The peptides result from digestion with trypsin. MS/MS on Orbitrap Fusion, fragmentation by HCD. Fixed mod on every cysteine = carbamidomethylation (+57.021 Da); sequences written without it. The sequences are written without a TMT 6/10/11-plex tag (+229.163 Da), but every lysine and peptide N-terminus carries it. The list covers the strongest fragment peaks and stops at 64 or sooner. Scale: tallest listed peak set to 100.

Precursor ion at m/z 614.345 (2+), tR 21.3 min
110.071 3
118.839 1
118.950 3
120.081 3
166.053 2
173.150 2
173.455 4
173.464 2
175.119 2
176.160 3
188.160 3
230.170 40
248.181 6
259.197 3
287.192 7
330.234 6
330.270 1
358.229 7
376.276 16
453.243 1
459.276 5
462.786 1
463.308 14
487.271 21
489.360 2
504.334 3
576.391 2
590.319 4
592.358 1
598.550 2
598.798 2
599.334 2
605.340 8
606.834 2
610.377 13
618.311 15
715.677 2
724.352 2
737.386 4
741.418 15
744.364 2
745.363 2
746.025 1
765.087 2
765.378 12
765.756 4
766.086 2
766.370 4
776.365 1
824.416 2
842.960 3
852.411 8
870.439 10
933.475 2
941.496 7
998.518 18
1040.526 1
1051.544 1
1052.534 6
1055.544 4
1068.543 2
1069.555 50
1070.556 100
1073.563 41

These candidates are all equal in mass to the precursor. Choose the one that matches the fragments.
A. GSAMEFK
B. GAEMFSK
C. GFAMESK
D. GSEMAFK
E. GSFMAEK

Result: B, GAEMFSK.

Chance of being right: 0.99
Explained peaks: y(1) at 376.276, y(2) at 463.308, y(3) at 610.377, y(4) at 741.418, y(6) at 941.496, b(1) at 287.192, b(2) at 358.229, b(3) at 487.271, b(4) at 618.311, b(5) at 765.378, b(6) at 852.411, a(1) at 259.197, a(2) at 330.234, a(3) at 459.276, a(4) at 590.319, a(5) at 737.386, a(6) at 824.416, precursor-H2O²⁺ at 605.340, imm(F) at 120.081, cleaved tag at 230.170